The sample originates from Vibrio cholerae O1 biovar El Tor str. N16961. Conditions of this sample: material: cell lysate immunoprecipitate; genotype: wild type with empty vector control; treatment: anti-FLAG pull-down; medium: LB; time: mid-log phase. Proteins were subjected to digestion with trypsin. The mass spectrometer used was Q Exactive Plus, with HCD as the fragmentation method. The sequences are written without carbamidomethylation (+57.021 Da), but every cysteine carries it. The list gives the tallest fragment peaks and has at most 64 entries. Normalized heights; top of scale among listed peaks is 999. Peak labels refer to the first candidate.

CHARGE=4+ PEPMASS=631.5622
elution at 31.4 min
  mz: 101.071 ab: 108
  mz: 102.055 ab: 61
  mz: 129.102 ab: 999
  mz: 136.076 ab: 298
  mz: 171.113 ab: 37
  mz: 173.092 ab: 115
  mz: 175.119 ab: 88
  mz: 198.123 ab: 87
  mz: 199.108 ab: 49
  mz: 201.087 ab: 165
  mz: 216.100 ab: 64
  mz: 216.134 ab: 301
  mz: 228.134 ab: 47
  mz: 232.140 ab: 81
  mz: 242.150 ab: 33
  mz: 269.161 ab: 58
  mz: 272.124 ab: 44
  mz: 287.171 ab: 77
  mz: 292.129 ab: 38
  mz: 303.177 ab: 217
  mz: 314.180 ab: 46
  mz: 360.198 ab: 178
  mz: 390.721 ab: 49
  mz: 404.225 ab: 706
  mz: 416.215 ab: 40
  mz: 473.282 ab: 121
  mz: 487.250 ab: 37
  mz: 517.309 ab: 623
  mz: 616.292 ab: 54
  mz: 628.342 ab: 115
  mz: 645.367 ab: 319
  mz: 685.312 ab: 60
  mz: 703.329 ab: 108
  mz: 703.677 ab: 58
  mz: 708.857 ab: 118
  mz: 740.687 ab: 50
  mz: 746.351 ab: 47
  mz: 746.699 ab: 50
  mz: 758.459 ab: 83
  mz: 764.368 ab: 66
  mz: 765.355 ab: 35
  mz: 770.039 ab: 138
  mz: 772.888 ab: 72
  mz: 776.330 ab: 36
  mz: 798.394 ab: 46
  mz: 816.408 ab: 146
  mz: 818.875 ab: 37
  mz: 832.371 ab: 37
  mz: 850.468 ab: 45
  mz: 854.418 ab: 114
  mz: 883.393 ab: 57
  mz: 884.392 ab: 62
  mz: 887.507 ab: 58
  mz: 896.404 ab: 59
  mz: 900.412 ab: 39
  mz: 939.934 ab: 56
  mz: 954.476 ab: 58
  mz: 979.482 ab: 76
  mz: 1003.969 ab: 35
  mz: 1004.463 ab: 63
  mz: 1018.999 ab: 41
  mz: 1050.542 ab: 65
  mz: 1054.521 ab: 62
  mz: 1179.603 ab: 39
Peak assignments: 175.119 (y1 +R), 232.140 (y2 +G), 303.177 (y3 +A), 404.225 (y4 +T), 517.309 (y5 +I), 645.367 (y6 +Q), 708.857 (y12++), 772.888 (y13++ +Q), 854.418 (y14++ +Y), 954.476 (y16++ +SL), 1018.999 (y17++ +E), 1054.521 (y18++ +A), 770.039 (y20+++ +AE), 216.134 (b2 +SK), 287.171 (b3 +A), 416.215 (b4 +E), 487.250 (b5 +A), 616.292 (b6 +E), 703.329 (b7 +S), 816.408 (b8 +L), 818.875 (b14++), 883.393 (b15++ +E), 939.934 (b16++ +L), 1003.969 (b17++ +Q), 628.342 (y6-NH3), 314.180 (y6-H2O++), 764.368 (y13-NH3++), 198.123 (b2-H2O), 199.108 (b2-NH3), 269.161 (b3-H2O), 685.312 (b7-H2O), 798.394 (b8-H2O), 173.092 (int TA), 201.087 (int AE), 216.100 (int QS), 242.150 (int LQ), 272.124 (int AEA), 292.129 (int YQ), 101.071 (immonium Q), 102.055 (immonium E), 136.076 (immonium Y), 1004.463 (b17++ isotope)
Proposed peptide: SKAEAESLYQSKYEELQITAGR plus a sodium ion in place of a proton (+21.982 Da), site not determined
How sure: 90%
Observed mass: 2522.220 Da